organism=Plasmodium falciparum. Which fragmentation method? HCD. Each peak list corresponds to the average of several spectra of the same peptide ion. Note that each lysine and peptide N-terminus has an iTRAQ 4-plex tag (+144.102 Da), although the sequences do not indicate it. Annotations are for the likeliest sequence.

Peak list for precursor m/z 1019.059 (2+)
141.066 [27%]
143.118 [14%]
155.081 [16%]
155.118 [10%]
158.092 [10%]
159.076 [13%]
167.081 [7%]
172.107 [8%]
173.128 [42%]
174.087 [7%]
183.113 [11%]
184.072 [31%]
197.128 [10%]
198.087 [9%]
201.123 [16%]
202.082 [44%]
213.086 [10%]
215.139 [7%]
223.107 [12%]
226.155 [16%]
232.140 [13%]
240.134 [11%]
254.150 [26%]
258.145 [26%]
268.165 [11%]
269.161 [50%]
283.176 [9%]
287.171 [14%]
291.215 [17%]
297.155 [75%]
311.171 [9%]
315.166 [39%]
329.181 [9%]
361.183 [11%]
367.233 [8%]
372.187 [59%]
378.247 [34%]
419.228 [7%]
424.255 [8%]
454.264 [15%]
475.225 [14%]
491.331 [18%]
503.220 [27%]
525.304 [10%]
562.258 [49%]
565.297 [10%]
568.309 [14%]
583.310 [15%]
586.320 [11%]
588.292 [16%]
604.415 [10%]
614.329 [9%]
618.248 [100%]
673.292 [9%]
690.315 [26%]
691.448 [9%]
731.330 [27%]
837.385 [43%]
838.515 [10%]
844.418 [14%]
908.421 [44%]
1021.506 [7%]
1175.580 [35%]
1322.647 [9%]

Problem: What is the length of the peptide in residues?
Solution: Length: 16 residues.

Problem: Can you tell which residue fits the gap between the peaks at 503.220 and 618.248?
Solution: The gap is 115.028, which matches aspartate (D), residue mass 115.027.

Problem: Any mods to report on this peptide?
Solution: No, none to report.

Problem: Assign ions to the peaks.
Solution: 291.215 [y1+]; 378.247 [y2+]; 491.331 [y3+]; 604.415 [y4+]; 691.448 [y5+]; 838.515 [y6+]; 503.220 [b3+]; 618.248 [b4+]; 731.330 [b5+]; 844.418 [b6+]; 475.225 [a3+]

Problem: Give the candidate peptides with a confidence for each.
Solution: NEDDIIGQGIFSLISK
ID confidence: 0.99

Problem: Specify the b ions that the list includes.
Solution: b3, b4, b5 and b6.

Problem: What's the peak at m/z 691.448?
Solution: You are looking at y5+ at m/z 691.448, which corresponds to the last 5 residues (SLISK), charge 1+.

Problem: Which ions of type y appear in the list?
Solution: y1, y2, y3, y4, y5 and y6.